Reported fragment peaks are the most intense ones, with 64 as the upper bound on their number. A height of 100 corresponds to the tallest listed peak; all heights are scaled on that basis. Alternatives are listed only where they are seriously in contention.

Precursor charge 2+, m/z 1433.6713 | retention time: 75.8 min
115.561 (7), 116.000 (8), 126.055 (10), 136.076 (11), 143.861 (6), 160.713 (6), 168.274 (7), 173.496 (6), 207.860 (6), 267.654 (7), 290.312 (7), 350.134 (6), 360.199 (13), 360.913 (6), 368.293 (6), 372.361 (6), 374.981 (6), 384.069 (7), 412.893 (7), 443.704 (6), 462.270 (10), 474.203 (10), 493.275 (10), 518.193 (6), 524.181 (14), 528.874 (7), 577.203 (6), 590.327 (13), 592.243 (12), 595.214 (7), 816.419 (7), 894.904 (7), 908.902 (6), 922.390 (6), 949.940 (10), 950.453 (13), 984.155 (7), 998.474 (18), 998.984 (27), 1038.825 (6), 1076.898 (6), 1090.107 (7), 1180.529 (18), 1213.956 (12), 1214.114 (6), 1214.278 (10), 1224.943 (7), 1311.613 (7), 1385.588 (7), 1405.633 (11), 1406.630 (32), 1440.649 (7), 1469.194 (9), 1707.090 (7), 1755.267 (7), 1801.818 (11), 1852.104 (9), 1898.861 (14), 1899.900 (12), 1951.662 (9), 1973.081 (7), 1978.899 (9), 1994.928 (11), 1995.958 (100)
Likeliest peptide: GGMDYAYIPPPGLQPEPGYGYAPN[+0.9840]QGR (confidence 85%)
Modifications: deamidation on N24
Intensity explained: 48%
Taxon: Homo sapiens
Neutral mass: 2865.328 Da
Stretches of unproven order: G1-Y5, Y7-I8, P11-Q14, P15-E16, P17-N24, Q25-R27
Explained peaks:
immonium Y: 136.076
DYA internal: 350.134
y3: 360.199
PPPGL internal: 462.270
PPGLQ internal: 493.275
b5: 524.181
b6-H2O: 577.203
PPPGLQ internal: 590.327
b6: 595.214
y18^2+: 949.940
y19^2+: 998.474
y19^2+ isotope: 998.984
y11: 1180.529
y13: 1406.630
y17: 1801.818
y18: 1898.861
y19-NH3: 1978.899
y19: 1995.958

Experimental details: organism=Homo sapiens. Conditions of this sample: clinical group: histologically normal; time: adult; material: gallbladder; extract: basic reversed-phase peptide fractionation; method: basic reversed-phase fractionation, LTQ Orbitrap Elite; fraction: 11. The protease here was trypsin. These are HCD spectra.